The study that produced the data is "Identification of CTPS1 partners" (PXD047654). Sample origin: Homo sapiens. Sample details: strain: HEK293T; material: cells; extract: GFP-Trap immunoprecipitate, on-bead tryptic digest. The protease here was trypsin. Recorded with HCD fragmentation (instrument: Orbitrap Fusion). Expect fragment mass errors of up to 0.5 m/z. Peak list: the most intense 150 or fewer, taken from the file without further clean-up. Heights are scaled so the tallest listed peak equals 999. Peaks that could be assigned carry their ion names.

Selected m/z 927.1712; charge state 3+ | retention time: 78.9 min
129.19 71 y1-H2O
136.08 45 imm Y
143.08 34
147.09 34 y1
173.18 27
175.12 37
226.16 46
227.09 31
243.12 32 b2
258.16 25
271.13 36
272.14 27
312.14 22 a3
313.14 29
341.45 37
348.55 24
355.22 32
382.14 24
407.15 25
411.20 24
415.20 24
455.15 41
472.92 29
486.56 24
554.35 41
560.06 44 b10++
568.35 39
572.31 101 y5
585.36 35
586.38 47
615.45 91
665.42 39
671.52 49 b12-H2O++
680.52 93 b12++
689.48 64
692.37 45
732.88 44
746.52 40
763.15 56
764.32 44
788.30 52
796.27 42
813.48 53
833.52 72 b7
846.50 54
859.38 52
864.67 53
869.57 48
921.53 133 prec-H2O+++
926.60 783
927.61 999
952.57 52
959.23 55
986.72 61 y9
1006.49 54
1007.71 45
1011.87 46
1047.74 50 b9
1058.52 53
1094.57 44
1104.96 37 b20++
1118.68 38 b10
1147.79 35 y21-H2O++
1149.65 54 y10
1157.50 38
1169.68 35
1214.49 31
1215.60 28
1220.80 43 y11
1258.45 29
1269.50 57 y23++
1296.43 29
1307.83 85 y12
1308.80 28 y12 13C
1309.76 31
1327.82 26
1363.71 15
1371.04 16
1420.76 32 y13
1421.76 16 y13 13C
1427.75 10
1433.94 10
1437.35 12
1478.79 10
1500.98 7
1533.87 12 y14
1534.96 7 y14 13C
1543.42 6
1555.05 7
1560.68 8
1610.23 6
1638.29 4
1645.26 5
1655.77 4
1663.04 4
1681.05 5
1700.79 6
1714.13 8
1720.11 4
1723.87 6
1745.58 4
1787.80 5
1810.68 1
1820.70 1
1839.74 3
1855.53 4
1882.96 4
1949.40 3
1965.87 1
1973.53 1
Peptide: QNPKDIHTLAQLISAYSLVDPEKAK
ID confidence: 0.98
Calculated mass: 2778.4916 Da | Mass error: +0.1 ppm | Matched intensity: 24% | Neutral mass: 2778.492 Da